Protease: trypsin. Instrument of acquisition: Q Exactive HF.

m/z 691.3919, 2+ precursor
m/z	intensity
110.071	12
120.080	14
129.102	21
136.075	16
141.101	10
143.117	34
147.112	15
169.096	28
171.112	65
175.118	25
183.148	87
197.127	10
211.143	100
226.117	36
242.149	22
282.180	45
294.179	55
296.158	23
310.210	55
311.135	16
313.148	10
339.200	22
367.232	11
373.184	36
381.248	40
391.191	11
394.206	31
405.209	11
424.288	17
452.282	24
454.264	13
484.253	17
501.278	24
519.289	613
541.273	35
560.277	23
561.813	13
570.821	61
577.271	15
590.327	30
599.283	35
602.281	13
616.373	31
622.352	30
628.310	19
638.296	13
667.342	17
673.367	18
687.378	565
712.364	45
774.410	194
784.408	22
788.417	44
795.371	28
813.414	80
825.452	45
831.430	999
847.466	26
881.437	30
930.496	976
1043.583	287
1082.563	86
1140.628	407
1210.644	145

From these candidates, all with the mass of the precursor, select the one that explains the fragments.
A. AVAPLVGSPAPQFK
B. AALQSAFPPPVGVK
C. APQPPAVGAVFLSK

Best fit: A

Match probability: 99%
Identified fragments: 831.430 (y8+) | 930.496 (y9+) | 519.289 (y4+) | 687.378 (y6+) | 1140.628 (y11+) | 1043.583 (y10+) | 774.410 (y7+) | 211.143 (internal PL) | 183.148 (internal PL-CO) | 813.414 (y8-H2O+) | 171.112 (b2+) | 570.821 (y11++) | 310.210 (internal PLV) | 294.179 (y2+) | 282.180 (internal APL) | 381.248 (internal VAPL) | 373.184 (internal PQF) | 226.117 (internal PQ) | 541.273 (internal PAPQF) | 143.117 (a2+) | 394.206 (internal PAPQ) | 590.327 (y5+) | 169.096 (internal AP) | 501.278 (y4-H2O+) | 452.282 (b5+) | 339.200 (b4+) | 242.149 (b3+) | 129.102 (y1-H2O+) | 424.288 (a5+) | 147.112 (y1+) | 120.080 (F immonium) | 454.264 (internal PLVGS) | 561.813 (y11-H2O++) | 367.232 (internal PLVG) | 405.209 (y3-NH3+) | 313.148 (internal GSPA) | 141.101 (internal AP-CO)